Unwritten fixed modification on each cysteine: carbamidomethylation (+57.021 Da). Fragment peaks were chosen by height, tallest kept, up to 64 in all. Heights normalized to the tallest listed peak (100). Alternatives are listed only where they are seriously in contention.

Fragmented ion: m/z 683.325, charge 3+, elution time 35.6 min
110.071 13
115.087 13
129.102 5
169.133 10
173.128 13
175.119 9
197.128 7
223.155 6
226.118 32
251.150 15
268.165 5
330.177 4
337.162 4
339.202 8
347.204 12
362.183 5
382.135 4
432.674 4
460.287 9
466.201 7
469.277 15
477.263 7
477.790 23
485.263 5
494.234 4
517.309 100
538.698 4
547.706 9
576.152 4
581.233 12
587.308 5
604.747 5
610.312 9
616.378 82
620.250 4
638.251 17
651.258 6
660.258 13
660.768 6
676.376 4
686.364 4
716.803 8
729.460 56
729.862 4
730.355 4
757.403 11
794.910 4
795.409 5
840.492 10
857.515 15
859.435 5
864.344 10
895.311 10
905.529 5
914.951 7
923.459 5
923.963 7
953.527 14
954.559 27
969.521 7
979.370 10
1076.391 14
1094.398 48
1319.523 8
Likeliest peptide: AQHEDGPEDDPQLVGITAR (very strong, 99%)
Modifications: none
Formula: C85H134N26O33
Share of listed intensity explained: 73%
Bonds covered: 14 of 18
From protein: Porphobilinogen deaminase (HMBS, P08397)
Position in protein: 303-321
Organism: Homo sapiens
What each peak is: y1 at 175.119 | y3 at 347.204 | y4 at 460.287 | y5 at 517.309 | y6 at 616.378 | y7 at 729.460 | y8 at 857.515 | y9 at 954.559 | y9^2 at 477.790 | b3 at 337.162 | b4 at 466.201 | b5 at 581.233 | b6 at 638.251 | b8 at 864.344 | b8^2 at 432.674 | b9 at 979.370 | b10 at 1094.398 | b10^2 at 547.706 | b12 at 1319.523 | b12^2 at 660.258 | b13^2 at 716.803 | y3-NH3 at 330.177 | y8-NH3 at 840.492 | y9-NH3^2 at 469.277 | b6-H2O at 620.250 | b10-H2O at 1076.391 | b10-H2O^2 at 538.698 | b12-H2O^2 at 651.258 | int. PQ at 226.118 | int. PQL at 339.202 | int. HED at 382.135 | H immonium at 110.071

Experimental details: The sample analysed here came from Homo sapiens. The fragmentation method was HCD.